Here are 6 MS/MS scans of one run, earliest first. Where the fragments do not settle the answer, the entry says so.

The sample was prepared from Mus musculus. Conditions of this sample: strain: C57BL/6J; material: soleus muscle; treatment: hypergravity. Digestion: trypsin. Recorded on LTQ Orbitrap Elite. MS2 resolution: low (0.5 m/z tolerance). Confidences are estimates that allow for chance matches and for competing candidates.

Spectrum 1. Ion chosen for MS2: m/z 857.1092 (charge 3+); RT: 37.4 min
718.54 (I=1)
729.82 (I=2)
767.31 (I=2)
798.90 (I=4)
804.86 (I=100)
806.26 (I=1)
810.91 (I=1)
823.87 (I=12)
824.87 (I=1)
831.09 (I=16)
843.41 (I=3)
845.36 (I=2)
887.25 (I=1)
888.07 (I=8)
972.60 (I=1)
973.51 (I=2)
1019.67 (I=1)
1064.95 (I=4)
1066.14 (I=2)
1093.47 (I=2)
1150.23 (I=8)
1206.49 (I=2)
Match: TGP(+15.99)P(+15.99)GPSGIAGPP(+15.99)GPP(+15.99)GAAGKEGIRGPR
Reliability: 20%
Close rivals: TGPP(+15.99)GP(+15.99)SGIAGPP(+15.99)GPP(+15.99)GAAGKEGIRGPR, 5%
Peak labels, assuming the first:
718.54 (I=1) ?
729.82 (I=2) ?
767.31 (I=2) ?
798.90 (I=4) ?
804.86 (I=100) y26+++
806.26 (I=1) ?
810.91 (I=1) ?
823.87 (I=12) y17++ or y27+++
824.87 (I=1) ?
831.09 (I=16) ?
843.41 (I=3) ?
845.36 (I=2) ?
887.25 (I=1) ?
888.07 (I=8) ?
972.60 (I=1) ?
973.51 (I=2) ?
1019.67 (I=1) ?
1064.95 (I=4) y23++
1066.14 (I=2) ?
1093.47 (I=2) ?
1150.23 (I=8) ?
1206.49 (I=2) ?

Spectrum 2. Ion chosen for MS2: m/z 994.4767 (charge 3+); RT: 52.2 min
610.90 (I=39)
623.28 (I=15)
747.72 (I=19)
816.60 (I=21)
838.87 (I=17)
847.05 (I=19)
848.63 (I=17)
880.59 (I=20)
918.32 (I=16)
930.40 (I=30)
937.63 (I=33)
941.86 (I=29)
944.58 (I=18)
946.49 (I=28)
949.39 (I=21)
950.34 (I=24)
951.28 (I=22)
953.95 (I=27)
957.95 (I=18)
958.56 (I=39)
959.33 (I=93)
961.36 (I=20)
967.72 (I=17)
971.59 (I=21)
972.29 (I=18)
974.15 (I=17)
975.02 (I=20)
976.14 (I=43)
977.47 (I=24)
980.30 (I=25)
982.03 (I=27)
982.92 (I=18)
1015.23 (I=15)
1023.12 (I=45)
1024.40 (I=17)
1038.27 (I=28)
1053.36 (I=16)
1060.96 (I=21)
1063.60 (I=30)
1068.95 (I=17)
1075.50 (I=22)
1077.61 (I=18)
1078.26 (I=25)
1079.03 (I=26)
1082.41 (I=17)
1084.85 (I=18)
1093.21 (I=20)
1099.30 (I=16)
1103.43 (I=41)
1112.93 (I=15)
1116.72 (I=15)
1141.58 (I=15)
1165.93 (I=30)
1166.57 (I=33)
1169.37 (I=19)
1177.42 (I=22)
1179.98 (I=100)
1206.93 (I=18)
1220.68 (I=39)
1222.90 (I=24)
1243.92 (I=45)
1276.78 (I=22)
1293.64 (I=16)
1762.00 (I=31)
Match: GPP(+15.99)GAVGAP(+15.99)GPQGFQGPAGEPGEPGQTGPAGPR
Reliability: 30%
Peak labels:
610.90 (I=39) y13++
623.28 (I=15) b8+
747.72 (I=19) ?
816.60 (I=21) y18++
838.87 (I=17) ?
847.05 (I=19) ?
848.63 (I=17) ?
880.59 (I=20) y19++
918.32 (I=16) ?
930.40 (I=30) b21++
937.63 (I=33) y10+
941.86 (I=29) ?
944.58 (I=18) ?
946.49 (I=28) ?
949.39 (I=21) ?
950.34 (I=24) ?
951.28 (I=22) ?
953.95 (I=27) y20++
957.95 (I=18) ?
958.56 (I=39) b22++
959.33 (I=93) ?
961.36 (I=20) ?
967.72 (I=17) ?
971.59 (I=21) ?
972.29 (I=18) ?
974.15 (I=17) ?
975.02 (I=20) ?
976.14 (I=43) ?
977.47 (I=24) ?
980.30 (I=25) ?
982.03 (I=27) ?
982.92 (I=18) ?
1015.23 (I=15) ?
1023.12 (I=45) b23++
1024.40 (I=17) ?
1038.27 (I=28) ?
1053.36 (I=16) ?
1060.96 (I=21) ?
1063.60 (I=30) ?
1068.95 (I=17) ?
1075.50 (I=22) b13+
1077.61 (I=18) ?
1078.26 (I=25) ?
1079.03 (I=26) ?
1082.41 (I=17) ?
1084.85 (I=18) ?
1093.21 (I=20) ?
1099.30 (I=16) ?
1103.43 (I=41) ?
1112.93 (I=15) ?
1116.72 (I=15) ?
1141.58 (I=15) ?
1165.93 (I=30) ?
1166.57 (I=33) ?
1169.37 (I=19) ?
1177.42 (I=22) ?
1179.98 (I=100) y25++
1206.93 (I=18) ?
1220.68 (I=39) y13+
1222.90 (I=24) b14+
1243.92 (I=45) ?
1276.78 (I=22) ?
1293.64 (I=16) y28++
1762.00 (I=31) b20+

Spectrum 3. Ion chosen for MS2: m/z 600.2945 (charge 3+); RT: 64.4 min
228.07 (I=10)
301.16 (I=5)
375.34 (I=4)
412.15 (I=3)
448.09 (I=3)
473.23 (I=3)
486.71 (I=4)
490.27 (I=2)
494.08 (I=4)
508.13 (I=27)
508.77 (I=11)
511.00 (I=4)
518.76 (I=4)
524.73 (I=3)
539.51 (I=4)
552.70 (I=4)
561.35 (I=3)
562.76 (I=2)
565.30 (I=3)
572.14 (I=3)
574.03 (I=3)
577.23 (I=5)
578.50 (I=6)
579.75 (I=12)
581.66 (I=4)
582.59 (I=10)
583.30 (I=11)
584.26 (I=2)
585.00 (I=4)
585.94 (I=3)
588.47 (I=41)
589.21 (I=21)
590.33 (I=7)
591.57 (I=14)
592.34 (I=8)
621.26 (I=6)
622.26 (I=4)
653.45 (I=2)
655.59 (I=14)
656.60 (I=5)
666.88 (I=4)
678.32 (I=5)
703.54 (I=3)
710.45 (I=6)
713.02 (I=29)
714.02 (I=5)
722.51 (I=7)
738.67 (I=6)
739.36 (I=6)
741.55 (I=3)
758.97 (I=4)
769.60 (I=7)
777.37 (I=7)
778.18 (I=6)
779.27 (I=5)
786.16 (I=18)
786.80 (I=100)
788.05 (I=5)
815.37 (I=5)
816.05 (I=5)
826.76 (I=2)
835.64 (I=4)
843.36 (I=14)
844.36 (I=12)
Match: LNFDLC(+57.02)KETTFE(+57.02)PK
Reliability: 50%
Close rivals: LNFDLC(+57.02)KETTFEPK(+57.02), 15%
Peak labels, assuming the first:
228.07 (I=10) b2+
301.16 (I=5) ?
375.34 (I=4) b3+
412.15 (I=3) ?
448.09 (I=3) ?
473.23 (I=3) ?
486.71 (I=4) ?
490.27 (I=2) b4+
494.08 (I=4) ?
508.13 (I=27) ?
508.77 (I=11) ?
511.00 (I=4) ?
518.76 (I=4) ?
524.73 (I=3) ?
539.51 (I=4) ?
552.70 (I=4) ?
561.35 (I=3) ?
562.76 (I=2) ?
565.30 (I=3) ?
572.14 (I=3) ?
574.03 (I=3) ?
577.23 (I=5) y4+
578.50 (I=6) ?
579.75 (I=12) ?
581.66 (I=4) ?
582.59 (I=10) ?
583.30 (I=11) ?
584.26 (I=2) ?
585.00 (I=4) ?
585.94 (I=3) ?
588.47 (I=41) ?
589.21 (I=21) ?
590.33 (I=7) ?
591.57 (I=14) ?
592.34 (I=8) ?
621.26 (I=6) ?
622.26 (I=4) ?
653.45 (I=2) ?
655.59 (I=14) y10++
656.60 (I=5) ?
666.88 (I=4) ?
678.32 (I=5) y5+
703.54 (I=3) ?
710.45 (I=6) ?
713.02 (I=29) y11++
714.02 (I=5) ?
722.51 (I=7) ?
738.67 (I=6) ?
739.36 (I=6) ?
741.55 (I=3) ?
758.97 (I=4) ?
769.60 (I=7) ?
777.37 (I=7) ?
778.18 (I=6) ?
779.27 (I=5) ?
786.16 (I=18) ?
786.80 (I=100) y12++
788.05 (I=5) ?
815.37 (I=5) ?
816.05 (I=5) ?
826.76 (I=2) ?
835.64 (I=4) ?
843.36 (I=14) y13++
844.36 (I=12) ?

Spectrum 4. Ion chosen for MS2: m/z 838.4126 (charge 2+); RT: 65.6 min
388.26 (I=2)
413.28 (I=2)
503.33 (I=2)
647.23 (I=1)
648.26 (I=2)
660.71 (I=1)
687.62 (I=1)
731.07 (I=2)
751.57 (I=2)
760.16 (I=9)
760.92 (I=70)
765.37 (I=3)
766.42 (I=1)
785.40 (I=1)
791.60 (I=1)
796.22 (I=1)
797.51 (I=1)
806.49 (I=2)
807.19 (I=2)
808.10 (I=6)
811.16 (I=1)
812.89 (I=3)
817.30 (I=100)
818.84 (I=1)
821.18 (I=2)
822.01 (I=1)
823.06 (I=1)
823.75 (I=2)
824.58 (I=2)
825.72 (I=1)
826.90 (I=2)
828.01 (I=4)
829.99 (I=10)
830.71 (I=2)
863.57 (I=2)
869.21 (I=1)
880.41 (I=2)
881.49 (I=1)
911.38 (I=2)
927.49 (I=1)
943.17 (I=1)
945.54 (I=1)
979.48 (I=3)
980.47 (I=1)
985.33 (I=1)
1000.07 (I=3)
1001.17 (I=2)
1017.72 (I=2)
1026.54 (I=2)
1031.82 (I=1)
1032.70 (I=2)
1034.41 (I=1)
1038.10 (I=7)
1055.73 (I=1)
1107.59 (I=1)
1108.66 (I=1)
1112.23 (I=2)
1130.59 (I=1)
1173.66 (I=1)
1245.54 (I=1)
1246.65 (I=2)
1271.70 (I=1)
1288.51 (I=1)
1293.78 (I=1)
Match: unidentified

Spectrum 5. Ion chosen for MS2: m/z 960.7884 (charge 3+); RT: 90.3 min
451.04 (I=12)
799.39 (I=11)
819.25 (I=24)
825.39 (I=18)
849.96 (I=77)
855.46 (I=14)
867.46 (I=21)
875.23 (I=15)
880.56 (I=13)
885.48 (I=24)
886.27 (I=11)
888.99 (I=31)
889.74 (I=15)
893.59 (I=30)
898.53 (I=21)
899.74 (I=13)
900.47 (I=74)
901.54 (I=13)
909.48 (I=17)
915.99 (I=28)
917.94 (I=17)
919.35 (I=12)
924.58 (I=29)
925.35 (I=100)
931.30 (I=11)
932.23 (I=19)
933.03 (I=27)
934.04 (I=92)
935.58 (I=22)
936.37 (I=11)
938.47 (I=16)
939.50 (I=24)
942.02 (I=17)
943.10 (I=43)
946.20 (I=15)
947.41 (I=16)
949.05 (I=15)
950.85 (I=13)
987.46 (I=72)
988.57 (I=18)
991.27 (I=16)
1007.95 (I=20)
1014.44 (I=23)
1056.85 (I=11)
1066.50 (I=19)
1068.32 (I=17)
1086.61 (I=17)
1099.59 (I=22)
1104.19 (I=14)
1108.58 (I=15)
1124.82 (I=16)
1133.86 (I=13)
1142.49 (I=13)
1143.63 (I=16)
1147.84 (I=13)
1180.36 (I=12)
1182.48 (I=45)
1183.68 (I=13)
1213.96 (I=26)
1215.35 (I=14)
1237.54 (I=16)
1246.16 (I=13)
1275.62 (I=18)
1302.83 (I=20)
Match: SVTS(+79.97)PISDFPAPPPYSAVSPPPEAFSR
Reliability: 65%
Close rivals: SVT(+79.97)SPISDFPAPPPYSAVSPPPEAFSR, 5%; S(+79.97)VTSPISDFPAPPPYSAVSPPPEAFSR, 5%; SVTSPIS(+79.97)DFPAPPPYSAVSPPPEAFSR, 5%
Peak labels, assuming the first:
451.04 (I=12) ?
799.39 (I=11) ?
819.25 (I=24) ?
825.39 (I=18) ?
849.96 (I=77) y16++
855.46 (I=14) ?
867.46 (I=21) b8+
875.23 (I=15) ?
880.56 (I=13) ?
885.48 (I=24) y17++
886.27 (I=11) ?
888.99 (I=31) b17-H2O++
889.74 (I=15) ?
893.59 (I=30) ?
898.53 (I=21) ?
899.74 (I=13) ?
900.47 (I=74) y8+
901.54 (I=13) y8+ isotope
909.48 (I=17) ?
915.99 (I=28) ?
917.94 (I=17) ?
919.35 (I=12) ?
924.58 (I=29) ?
925.35 (I=100) ?
931.30 (I=11) ?
932.23 (I=19) ?
933.03 (I=27) ?
934.04 (I=92) y18++
935.58 (I=22) ?
936.37 (I=11) ?
938.47 (I=16) b18-H2O++
939.50 (I=24) ?
942.02 (I=17) b19-H3PO4++
943.10 (I=43) ?
946.20 (I=15) ?
947.41 (I=16) b18++
949.05 (I=15) ?
950.85 (I=13) ?
987.46 (I=72) y9+
988.57 (I=18) y9+ isotope
991.27 (I=16) ?
1007.95 (I=20) ?
1014.44 (I=23) b9+
1056.85 (I=11) ?
1066.50 (I=19) ?
1068.32 (I=17) ?
1086.61 (I=17) y10+
1099.59 (I=22) ?
1104.19 (I=14) ?
1108.58 (I=15) y21++
1124.82 (I=16) ?
1133.86 (I=13) ?
1142.49 (I=13) ?
1143.63 (I=16) ?
1147.84 (I=13) ?
1180.36 (I=12) ?
1182.48 (I=45) b11+
1183.68 (I=13) b11+ isotope
1213.96 (I=26) y23++
1215.35 (I=14) ?
1237.54 (I=16) ?
1246.16 (I=13) ?
1275.62 (I=18) ?
1302.83 (I=20) ?

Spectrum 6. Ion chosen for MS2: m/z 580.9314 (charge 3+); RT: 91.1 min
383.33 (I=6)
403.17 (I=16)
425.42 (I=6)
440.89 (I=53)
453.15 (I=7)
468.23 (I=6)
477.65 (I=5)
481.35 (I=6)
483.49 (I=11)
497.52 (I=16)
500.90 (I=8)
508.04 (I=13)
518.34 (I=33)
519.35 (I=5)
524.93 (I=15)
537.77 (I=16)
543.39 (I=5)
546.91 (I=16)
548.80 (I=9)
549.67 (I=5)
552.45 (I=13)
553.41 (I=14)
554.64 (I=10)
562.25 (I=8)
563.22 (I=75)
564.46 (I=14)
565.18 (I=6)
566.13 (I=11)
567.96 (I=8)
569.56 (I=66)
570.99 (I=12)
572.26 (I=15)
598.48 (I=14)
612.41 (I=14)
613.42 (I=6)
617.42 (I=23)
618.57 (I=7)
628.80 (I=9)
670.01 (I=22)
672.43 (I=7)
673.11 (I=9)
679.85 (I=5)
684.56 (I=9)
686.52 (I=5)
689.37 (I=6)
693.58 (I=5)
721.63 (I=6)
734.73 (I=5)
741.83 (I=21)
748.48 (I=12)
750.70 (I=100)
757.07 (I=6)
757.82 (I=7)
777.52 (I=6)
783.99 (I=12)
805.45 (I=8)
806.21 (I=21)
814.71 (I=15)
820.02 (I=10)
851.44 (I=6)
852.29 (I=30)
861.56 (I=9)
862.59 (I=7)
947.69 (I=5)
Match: LQNEIEDLMVDVER with a calcium ion in place of two protons (+37.947 Da); the site is not settled
Reliability: 90%
Peak labels:
383.33 (I=6) ?
403.17 (I=16) y3+
425.42 (I=6) ?
440.89 (I=53) b7++
453.15 (I=7) ?
468.23 (I=6) ?
477.65 (I=5) ?
481.35 (I=6) ?
483.49 (I=11) ?
497.52 (I=16) b8++
500.90 (I=8) ?
508.04 (I=13) ?
518.34 (I=33) y4+
519.35 (I=5) y4+ isotope
524.93 (I=15) ?
537.77 (I=16) ?
543.39 (I=5) ?
546.91 (I=16) ?
548.80 (I=9) ?
549.67 (I=5) ?
552.45 (I=13) ?
553.41 (I=14) ?
554.64 (I=10) ?
562.25 (I=8) ?
563.22 (I=75) b9++
564.46 (I=14) ?
565.18 (I=6) ?
566.13 (I=11) ?
567.96 (I=8) ?
569.56 (I=66) ?
570.99 (I=12) ?
572.26 (I=15) y9++
598.48 (I=14) b5+
612.41 (I=14) b10++
613.42 (I=6) ?
617.42 (I=23) y5+
618.57 (I=7) y5+ isotope
628.80 (I=9) y10++
670.01 (I=22) b11++
672.43 (I=7) ?
673.11 (I=9) ?
679.85 (I=5) ?
684.56 (I=9) y11-H2O++
686.52 (I=5) ?
689.37 (I=6) ?
693.58 (I=5) y11++
721.63 (I=6) ?
734.73 (I=5) ?
741.83 (I=21) ?
748.48 (I=12) y6+
750.70 (I=100) y12++
757.07 (I=6) ?
757.82 (I=7) ?
777.52 (I=6) ?
783.99 (I=12) b13++
805.45 (I=8) ?
806.21 (I=21) ?
814.71 (I=15) y13++
820.02 (I=10) ?
851.44 (I=6) ?
852.29 (I=30) ?
861.56 (I=9) y7+
862.59 (I=7) ?
947.69 (I=5) ?